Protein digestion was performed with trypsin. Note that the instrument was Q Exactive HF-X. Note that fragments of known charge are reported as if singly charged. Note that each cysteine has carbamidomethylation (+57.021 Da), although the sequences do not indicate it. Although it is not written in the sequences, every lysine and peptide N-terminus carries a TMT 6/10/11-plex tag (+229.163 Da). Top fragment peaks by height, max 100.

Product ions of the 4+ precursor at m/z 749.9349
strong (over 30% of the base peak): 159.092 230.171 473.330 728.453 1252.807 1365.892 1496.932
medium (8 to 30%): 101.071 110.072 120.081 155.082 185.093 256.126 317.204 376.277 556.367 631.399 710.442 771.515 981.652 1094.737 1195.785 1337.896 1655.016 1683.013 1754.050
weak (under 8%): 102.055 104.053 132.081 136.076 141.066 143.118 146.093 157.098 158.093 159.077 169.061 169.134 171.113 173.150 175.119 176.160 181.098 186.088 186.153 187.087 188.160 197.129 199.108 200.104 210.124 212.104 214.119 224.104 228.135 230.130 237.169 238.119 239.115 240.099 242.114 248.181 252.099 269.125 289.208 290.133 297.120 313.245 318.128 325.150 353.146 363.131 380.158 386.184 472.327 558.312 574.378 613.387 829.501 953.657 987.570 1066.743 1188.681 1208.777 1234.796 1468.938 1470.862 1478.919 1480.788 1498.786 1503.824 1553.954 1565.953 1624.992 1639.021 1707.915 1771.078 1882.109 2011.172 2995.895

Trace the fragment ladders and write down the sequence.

The precursor at m/z 749.9349 with charge 4+ has a neutral mass of 2995.710 Da.

y ladder from the C-terminus, baseline water + proton = 19.018:
y1 376.277: +357.259 = K(+229.16)
y2 473.330: +97.053 = P
y3 574.378: +101.048 = T
y4 631.399: +57.021 = G
y5 728.453: +97.054 = P
y6 829.501: +101.048 = T
y8 987.570: +158.069 = tentatively A + S, or G + T, order unknown
Final y -> MH+: 2009.15 = unidentified residues

b series, N-terminal residue first, counted from a proton (1.007):
b1 317.204: +316.197 = S with the terminal +229.16
b3 771.515: +454.311 = tentatively K(+229.16) + P, order unknown
b5 981.652: +210.137 = tentatively L/I + P, order unknown
b6 1094.737: +113.085 = L/I
b7 1195.785: +101.048 = T
b8 1252.807: +57.022 = G
b9 1365.892: +113.085 = L/I
b10 1496.932: +131.040 = M
b11 1683.013: +186.081 = W
b12 1754.050: +71.037 = A
b13 1882.109: +128.059 = Q

The complement of y 987.570 lies 128.05 from b 1882.109: Q

These steps get as far as S<454.311><210.137>LTGLMWAQQ<158.069>TPGTPK, leaving the gaps open. I and L are not distinguished.

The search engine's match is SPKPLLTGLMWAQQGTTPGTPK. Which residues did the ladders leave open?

454.311 = PK(tmt) (calculated 454.311)
210.137 = PL (calculated 210.137)
158.069 = GT (calculated 158.069)
The whole peptide comes to 2995.714 Da, against 2995.710 measured.

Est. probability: 0.99
Assignments: 101.071 -> imm(Q), 104.053 -> imm(M), 141.066 -> TG-H2O internal, 143.118 -> GL-CO internal, 155.082 -> PG internal, 158.093 -> QG-CO internal, 159.077 -> TG internal, 159.092 -> imm(W), 171.113 -> GL internal, 181.098 -> TP-H2O internal, 186.088 -> QG internal, 199.108 -> TP internal, 200.104 -> AQ internal, 230.171 -> whole tag, 237.169 -> y2^2+, 289.208 -> a1, 290.133 -> MW-CO internal, 317.204 -> b1, 318.128 -> MW internal, 376.277 -> y1, 386.184 -> WAQ internal, 473.330 -> y2, 556.367 -> y3-H2O, 558.312 -> y9^2+, 574.378 -> y3, 613.387 -> y4-H2O, 631.399 -> y4, 710.442 -> y5-H2O, 728.453 -> y5, 771.515 -> b3, 829.501 -> y6, 953.657 -> a5, 981.652 -> b5, 987.570 -> y8, 1066.743 -> a6, 1094.737 -> b6, 1195.785 -> b7, 1234.796 -> b8-H2O, 1252.807 -> b8, 1337.896 -> a9, 1365.892 -> b9, 1468.938 -> a10, 1478.919 -> b10-H2O, 1496.932 -> b10, 1655.016 -> a11, 1683.013 -> b11, 1754.050 -> b12, 1882.109 -> b13